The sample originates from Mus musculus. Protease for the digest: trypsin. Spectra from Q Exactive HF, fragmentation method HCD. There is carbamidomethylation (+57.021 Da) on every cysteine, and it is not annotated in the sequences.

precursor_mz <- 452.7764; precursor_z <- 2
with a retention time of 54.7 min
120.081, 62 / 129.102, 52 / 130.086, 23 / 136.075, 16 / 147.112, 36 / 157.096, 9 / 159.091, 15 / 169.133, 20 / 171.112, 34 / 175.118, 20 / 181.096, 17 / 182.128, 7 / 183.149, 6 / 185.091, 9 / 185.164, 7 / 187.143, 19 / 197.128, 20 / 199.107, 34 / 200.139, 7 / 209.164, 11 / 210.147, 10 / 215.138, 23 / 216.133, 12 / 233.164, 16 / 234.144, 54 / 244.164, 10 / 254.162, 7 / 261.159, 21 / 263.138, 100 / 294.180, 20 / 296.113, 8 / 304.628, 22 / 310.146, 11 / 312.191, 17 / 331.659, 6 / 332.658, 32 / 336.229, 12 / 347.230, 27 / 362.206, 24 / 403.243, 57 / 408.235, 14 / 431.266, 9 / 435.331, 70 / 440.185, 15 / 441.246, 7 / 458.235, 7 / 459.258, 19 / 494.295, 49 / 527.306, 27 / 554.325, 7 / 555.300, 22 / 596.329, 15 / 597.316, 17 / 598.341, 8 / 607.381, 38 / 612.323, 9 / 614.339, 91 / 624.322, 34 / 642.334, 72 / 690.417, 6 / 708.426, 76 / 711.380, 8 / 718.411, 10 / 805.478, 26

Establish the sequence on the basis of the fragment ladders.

With a charge of 2+, the precursor at m/z 452.7764 amounts to 903.538 Da as a neutral molecule.

y series, read from the C-terminus, starting from water plus a proton (19.018):
y1 147.112: +128.094 = K
y2 234.144: +87.032 = S
y3 347.230: +113.086 = L/I
y4 494.295: +147.065 = F
y5 607.381: +113.086 = L/I
y6 708.426: +101.045 = T
y7 805.478: +97.052 = P
Delta mass, final y ion to intact peptide (MH+): 99.07 = V

The assignment is VPTIFLSK, and calculation gives its mass as 903.543 Da. The steps do not tell L from I, so the letters chosen there are not shown by the ladders.

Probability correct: 0.99
Assignments: 120.081 is immonium F, 129.102 is y1-H2O, 130.086 is y1-NH3, 147.112 is y1, 169.133 is a2, 197.128 is b2, 216.133 is y2-H2O, 234.144 is y2, 294.180 is internal-PTI-H2O, 312.191 is internal-PTI, 347.230 is y3, 362.206 is internal-TIF, 403.243 is y7^2, 459.258 is internal-PTIF, 494.295 is y4, 607.381 is y5, 690.417 is y6-H2O, 708.426 is y6, 805.478 is y7